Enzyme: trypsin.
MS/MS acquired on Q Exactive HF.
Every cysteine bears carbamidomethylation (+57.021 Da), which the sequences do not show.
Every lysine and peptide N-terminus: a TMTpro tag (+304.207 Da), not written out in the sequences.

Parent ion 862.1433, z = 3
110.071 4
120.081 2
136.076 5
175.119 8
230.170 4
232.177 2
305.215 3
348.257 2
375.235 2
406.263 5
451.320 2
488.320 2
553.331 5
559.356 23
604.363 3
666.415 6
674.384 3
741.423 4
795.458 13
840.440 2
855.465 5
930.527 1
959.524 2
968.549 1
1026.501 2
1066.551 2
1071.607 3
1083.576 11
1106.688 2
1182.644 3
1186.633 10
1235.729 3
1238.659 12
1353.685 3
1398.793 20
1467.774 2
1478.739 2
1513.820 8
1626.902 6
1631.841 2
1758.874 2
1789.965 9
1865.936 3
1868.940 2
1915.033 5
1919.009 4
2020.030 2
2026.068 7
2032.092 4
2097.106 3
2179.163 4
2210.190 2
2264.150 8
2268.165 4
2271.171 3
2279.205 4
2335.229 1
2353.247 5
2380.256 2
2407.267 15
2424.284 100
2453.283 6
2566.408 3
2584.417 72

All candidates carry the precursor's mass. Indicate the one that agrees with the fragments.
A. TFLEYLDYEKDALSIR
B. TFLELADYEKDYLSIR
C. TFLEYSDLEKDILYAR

Option A: TFLEYLDYEKDALSIR. Tally of matched b and y ions: 24 for A, 13 for B and 10 for C.

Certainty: 99%
Labelled peaks:
| m/z | ion |
|---|---|
| 175.119 | y1 |
| 375.235 | y3 |
| 488.320 | y4 |
| 559.356 | y5 |
| 674.384 | y6 |
| 1106.688 | y7 |
| 1235.729 | y8 |
| 1398.793 | y9 |
| 1513.820 | y10 |
| 1626.902 | y11 |
| 1789.965 | y12 |
| 1919.009 | y13 |
| 2032.092 | y14 |
| 2179.163 | y15 |
| 406.263 | b1 |
| 553.331 | b2 |
| 666.415 | b3 |
| 795.458 | b4 |
| 1071.607 | b6 |
| 1186.633 | b7 |
| 1478.739 | b9 |
| 2026.068 | b11 |
| 2097.106 | b12 |
| 2210.190 | b13 |
| 2279.205 | b14-H2O |
| 2584.417 | precursor |
| 840.440 | internal-DYEK |
| 120.081 | F immonium |
| 136.076 | Y immonium |
| 305.215 | tag ion |